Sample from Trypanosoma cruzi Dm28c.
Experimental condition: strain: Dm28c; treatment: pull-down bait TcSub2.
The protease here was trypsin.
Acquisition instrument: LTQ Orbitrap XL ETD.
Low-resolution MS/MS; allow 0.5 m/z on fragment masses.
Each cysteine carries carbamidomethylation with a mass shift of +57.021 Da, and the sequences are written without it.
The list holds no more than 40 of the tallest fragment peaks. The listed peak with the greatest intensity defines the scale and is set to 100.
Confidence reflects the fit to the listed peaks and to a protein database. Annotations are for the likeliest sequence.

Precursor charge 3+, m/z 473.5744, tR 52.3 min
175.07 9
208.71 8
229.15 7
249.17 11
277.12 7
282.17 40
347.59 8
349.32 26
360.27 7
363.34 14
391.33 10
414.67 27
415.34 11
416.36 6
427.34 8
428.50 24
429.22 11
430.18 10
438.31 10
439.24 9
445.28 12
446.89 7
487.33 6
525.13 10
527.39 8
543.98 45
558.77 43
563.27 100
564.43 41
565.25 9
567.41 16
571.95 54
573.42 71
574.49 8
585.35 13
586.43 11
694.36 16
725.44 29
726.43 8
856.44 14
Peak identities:
- 175.07: y1
- 249.17: a2
- 277.12: b2
- 282.17: y4^2
- 347.59: y5^2
- 363.34: b6^2
- 429.22: b7^2
- 446.89: y7^2
- 527.39: b4
- 563.27: y4
- 564.43: y4 isotope
- 571.95: y9^2
- 694.36: y5
- 725.44: b6
- 726.43: b6 isotope
- 856.44: b7
Peptide call: YLIHVVMPCMR
Match confidence: 99%
Other possibilities: nothing close
Precursor mass error: -1.3 ppm
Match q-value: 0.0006
Protein match: Transmembrane protein, conserved (TCDM_00956, V5BVE6)
Location: 759-769
Protein's organism: Trypanosoma cruzi
Order taken from the database: Y1-L2, I3-H4, P8-M10